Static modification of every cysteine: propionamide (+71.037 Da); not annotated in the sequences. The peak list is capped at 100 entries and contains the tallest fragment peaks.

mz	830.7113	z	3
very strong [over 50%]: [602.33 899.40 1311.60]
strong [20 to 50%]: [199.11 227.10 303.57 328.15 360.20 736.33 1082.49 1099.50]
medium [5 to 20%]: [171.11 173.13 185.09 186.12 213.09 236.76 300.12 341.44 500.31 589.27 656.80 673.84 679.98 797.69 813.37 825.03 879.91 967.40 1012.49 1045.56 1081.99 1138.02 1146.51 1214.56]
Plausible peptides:
  TPEFEEFNGKPDSLYFNDGQR [99%]
Elemental formula: C111H156N28O38
Share of listed intensity explained: 66%
Bonds covered: 9 of 20
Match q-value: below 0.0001
Organism: Bos taurus
Measured neutral mass: 2489.112 Da
Residues the ladder does not order: T1-P2, F4-K10, P11-D12, N17-D18, G19-R21
Assignments: [(360.20, "y_3"), (589.27, "y_5"), (736.33, "y_6"), (899.40, "y_7"), (1012.49, "y_8"), (1099.50, "y_9"), (1311.60, "y_11"), (1081.99, "y_18(2+)"), (1146.51, "y_19(2+)"), (199.11, "b_2"), (328.15, "b_3"), (1082.49, "y_9-NH3"), (171.11, "a_2"), (825.03, "p-NH3(3+)"), (185.09, "internal-PD-CO"), (186.12, "internal-GK"), (213.09, "internal-PD"), (227.10, "internal-PE"), (300.12, "internal-PDS")]

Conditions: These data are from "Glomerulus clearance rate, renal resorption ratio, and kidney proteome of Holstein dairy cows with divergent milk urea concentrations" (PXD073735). Species: Bos taurus. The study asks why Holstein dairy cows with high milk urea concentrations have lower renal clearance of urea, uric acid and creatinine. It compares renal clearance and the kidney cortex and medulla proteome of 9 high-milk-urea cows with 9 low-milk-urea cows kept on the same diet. Conditions of this sample: strain: German Holstein; material: kidney cortex and medulla; medium: total mixed ration, 15% crude protein. The digestion used trypsin. Data were collected on Q Exactive HF.